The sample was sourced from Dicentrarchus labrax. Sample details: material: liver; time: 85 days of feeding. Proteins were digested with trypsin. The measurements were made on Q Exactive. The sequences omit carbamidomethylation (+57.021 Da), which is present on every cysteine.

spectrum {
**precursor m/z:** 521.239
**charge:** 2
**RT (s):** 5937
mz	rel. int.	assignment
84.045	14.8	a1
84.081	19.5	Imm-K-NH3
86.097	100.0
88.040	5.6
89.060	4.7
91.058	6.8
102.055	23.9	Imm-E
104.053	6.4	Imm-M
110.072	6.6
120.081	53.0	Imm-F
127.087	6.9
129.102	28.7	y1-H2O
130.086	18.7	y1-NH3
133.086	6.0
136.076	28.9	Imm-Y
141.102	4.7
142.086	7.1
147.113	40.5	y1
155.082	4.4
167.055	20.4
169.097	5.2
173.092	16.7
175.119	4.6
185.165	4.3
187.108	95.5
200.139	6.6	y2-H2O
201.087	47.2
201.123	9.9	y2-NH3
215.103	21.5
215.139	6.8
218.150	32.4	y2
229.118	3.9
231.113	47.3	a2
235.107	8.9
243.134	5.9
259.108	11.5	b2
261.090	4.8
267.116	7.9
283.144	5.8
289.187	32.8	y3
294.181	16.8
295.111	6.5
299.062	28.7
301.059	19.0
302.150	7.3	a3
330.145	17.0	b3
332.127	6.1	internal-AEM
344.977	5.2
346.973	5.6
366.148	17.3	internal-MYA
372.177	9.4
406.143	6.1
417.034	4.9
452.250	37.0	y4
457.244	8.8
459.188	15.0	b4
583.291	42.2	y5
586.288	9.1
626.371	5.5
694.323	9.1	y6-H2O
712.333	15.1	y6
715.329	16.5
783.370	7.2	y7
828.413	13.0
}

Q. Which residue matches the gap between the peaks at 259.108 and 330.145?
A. The gap comes to 71.037. The residue that fits is alanine (A), residue mass 71.037.

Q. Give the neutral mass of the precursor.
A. Using (m/z − 1.00728) × 2, the mass is 1040.463 Da.

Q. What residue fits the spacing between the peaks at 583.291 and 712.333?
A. Here the gap is 129.042, a match for glutamate (E) with its residue mass of 129.043.

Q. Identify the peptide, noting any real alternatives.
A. [Gln->pyro-Glu]-QFAEMYAAK
Reliability: secure, 99%
Likely interfering peptide: DVIEEYFK (2+, m/z 521.76): b2 215.103, y2 294.181, y3 457.244, y4 586.288, y5 715.329, y6 828.413